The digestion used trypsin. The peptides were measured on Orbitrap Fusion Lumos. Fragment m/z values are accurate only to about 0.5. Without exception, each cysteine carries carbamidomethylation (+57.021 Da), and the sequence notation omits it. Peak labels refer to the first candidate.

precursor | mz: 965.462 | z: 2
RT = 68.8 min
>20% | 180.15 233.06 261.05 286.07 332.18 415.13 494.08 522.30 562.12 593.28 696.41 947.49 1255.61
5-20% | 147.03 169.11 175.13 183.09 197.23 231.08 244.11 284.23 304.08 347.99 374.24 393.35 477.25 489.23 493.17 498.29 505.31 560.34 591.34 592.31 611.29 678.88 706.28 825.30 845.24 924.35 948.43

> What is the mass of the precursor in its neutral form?
The expression (m/z − 1.00728) × 2 evaluates to 1928.909 Da.

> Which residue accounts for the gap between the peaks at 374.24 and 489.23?
The gap is 114.99, which matches aspartate (D), residue mass 115.03.

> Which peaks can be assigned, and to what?
y1 +K = 147.03 | y3 +FV = 393.35 | y4 +E = 522.30 | y6 +SS = 696.41 | y7 +E = 825.30 | y8 +V = 924.35 | y9²⁺ +A = 498.29 | y11 +PY = 1255.61 | b2 +IM(ox) = 261.05 | b3 +L = 374.24 | b4 +D = 489.23 | y4-NH3 = 505.31 | y5-H2O = 591.34 | a2 = 233.06

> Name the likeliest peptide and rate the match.
IM(ox)LDGEPYAVESSEFVK, probability 99%

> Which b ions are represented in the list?
b2, b3 and b4.